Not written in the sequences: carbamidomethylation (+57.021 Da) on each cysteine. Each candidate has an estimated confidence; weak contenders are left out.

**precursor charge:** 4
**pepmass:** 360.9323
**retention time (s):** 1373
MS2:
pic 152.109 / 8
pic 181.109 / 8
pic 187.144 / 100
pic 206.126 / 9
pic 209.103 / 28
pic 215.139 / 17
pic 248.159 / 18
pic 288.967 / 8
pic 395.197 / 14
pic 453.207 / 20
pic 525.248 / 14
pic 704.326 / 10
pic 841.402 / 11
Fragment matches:
m/z 181.109: internal AH-CO
m/z 187.144: a2
m/z 209.103: internal AH
m/z 215.139: b2
m/z 248.159: y2
m/z 395.197: y3
m/z 453.207: y7^2
m/z 841.402: y7-CH4SO
Matches:
- LTLAHHNCVM[+15.9949]TK 90%
Molecular formula: C60H101N19O18S2 | Calculated mass: 1439.7013 Da | Precursor mass error: -0.9 ppm | Protein match: Deoxygenase (Rmet_3627, Q1LH77) | Location: 130-141

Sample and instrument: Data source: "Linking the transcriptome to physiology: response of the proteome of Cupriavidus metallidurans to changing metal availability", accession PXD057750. Species sampled: Cupriavidus metallidurans CH34. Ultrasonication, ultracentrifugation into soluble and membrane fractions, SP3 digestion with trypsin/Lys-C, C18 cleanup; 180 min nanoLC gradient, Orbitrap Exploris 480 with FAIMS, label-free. Sample details: medium: Tris-buffered mineral salt medium with sodium gluconate. The proteins had been digested by trypsin. Recorded with HCD fragmentation (instrument: Orbitrap Exploris 480).